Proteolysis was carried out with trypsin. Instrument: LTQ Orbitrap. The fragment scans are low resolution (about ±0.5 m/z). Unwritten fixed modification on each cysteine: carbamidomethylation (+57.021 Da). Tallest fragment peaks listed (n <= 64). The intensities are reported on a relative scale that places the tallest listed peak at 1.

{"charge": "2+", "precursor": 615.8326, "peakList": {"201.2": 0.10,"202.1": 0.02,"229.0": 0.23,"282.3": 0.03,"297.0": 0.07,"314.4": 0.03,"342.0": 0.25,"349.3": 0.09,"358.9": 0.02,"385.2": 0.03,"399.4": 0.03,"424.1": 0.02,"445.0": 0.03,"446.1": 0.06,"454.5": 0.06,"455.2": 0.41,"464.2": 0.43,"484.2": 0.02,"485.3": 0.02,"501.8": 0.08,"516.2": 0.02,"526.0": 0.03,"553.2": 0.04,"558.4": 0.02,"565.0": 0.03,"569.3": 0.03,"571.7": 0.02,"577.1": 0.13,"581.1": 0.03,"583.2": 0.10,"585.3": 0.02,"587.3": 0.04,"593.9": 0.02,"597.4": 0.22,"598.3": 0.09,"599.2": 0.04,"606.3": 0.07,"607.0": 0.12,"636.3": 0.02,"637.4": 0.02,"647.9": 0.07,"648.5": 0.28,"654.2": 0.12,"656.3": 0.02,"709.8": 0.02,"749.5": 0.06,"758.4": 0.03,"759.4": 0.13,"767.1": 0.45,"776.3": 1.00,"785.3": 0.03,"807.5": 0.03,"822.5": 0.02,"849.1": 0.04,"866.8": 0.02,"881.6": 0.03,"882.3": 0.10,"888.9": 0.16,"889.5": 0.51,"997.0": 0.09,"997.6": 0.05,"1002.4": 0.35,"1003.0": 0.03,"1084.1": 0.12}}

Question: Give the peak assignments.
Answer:
| m/z | ion |
|---|---|
| 201.2 | a2 |
| 229.0 | b2 |
| 342.0 | b3 |
| 446.1 | y4-H2O |
| 455.2 | b4 |
| 464.2 | y4 |
| 501.8 | y9²⁺ |
| 558.4 | y10²⁺ |
| 577.1 | y5 |
| 583.2 | b5 |
| 607.0 | p-H2O²⁺ |
| 636.3 | b6-H2O |
| 654.2 | b6 |
| 749.5 | b7-H2O |
| 758.4 | y7-H2O |
| 767.1 | b7 |
| 776.3 | y7 |
| 882.3 | b8 |
| 889.5 | y8 |
| 1002.4 | y9 |

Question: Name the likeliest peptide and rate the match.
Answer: DLLIQALDDSK (prob. 0.99)

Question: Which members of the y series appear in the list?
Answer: y4, y5, y7, y8, y9 and y10.

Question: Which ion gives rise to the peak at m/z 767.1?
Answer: The ion b7 accounts for m/z 767.1: the first 7 residues (DLLIQAL), charge 1+.

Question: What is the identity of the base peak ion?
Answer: Ion: y7. m/z: 776.3. Corresponds to the last 7 residues (QALDDSK), charge 1+.